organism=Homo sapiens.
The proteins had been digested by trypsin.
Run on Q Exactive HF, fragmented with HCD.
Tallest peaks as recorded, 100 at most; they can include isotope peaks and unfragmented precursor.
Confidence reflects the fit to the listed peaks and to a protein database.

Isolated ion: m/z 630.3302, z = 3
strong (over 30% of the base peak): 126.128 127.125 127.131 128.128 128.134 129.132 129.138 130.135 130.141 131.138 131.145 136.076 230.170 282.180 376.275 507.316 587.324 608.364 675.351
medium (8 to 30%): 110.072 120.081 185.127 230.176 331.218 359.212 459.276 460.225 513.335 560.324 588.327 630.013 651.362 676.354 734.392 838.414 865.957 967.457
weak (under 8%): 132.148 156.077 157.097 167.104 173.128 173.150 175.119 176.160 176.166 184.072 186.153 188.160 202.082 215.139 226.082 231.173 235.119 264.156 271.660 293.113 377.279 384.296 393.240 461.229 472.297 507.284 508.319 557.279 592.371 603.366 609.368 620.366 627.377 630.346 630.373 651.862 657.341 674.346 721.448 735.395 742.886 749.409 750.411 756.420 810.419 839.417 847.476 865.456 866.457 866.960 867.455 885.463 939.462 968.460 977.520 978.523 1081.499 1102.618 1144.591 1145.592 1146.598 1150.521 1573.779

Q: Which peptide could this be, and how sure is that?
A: (+229.16)-TQTDYENSLTMK(+229.16), probability 99%

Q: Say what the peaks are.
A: 131.145 -> reporter, 675.351 -> b4+, 230.170 -> whole tag, 126.128 -> reporter, 130.135 -> reporter, 129.132 -> reporter, 129.138 -> reporter, 376.275 -> y1+, 128.134 -> reporter, 127.131 -> reporter, 127.125 -> reporter, 128.128 -> reporter, 131.138 -> reporter, 130.141 -> reporter, 608.364 -> y3+, 136.076 -> imm Y, 507.316 -> y2+, 838.414 -> b5+, 967.457 -> b6+, 676.354 -> b4+ iso1, 331.218 -> b1+, 459.276 -> b2+, 560.324 -> b3+, 609.368 -> y3+ iso1, 810.419 -> a5+, 939.462 -> a6+, 721.448 -> y4+, 968.460 -> b6+ iso1, 839.417 -> b5+ iso1, 1081.499 -> b7+, 231.173 -> whole tag iso1, 377.279 -> y1+ iso1, 1150.521 -> b8-H2O+, 657.341 -> b4-H2O+, 508.319 -> y2+ iso1, 132.148 -> reporter iso1